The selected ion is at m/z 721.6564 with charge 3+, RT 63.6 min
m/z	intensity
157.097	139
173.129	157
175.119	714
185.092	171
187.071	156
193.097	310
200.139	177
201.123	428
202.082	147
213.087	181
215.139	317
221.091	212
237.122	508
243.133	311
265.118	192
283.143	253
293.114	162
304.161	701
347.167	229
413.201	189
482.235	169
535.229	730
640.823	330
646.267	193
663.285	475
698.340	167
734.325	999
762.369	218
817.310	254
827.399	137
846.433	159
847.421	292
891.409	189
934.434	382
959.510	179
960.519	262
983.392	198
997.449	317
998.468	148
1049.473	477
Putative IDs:
1. IEEGEGSDPSIDSLAQGMGDR (99%)
Matched intensity: 56%
Bond coverage: 9 of 20
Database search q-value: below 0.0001
Precursor neutral mass: 2161.947 Da
Fragment assignments: y1 = 175.119, y3 = 347.167, y5 = 535.229, y6 = 663.285, y7 = 734.325, y9 = 934.434, y10 = 1049.473, b2 = 243.133, b8 = 817.310, y6-NH3 = 646.267, b10-H2O = 983.392, a2 = 215.139, internal-PS-CO = 157.097, internal-SI-CO = 173.129, internal-PS = 185.092, internal-EG = 187.071, internal-SI = 201.123, internal-DP = 213.087, internal-DPSI = 413.201

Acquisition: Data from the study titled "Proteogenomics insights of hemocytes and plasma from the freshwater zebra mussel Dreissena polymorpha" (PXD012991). Sample species: Dreissena polymorpha. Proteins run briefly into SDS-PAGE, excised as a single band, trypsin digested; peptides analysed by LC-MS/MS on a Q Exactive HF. Protease for the digest: trypsin.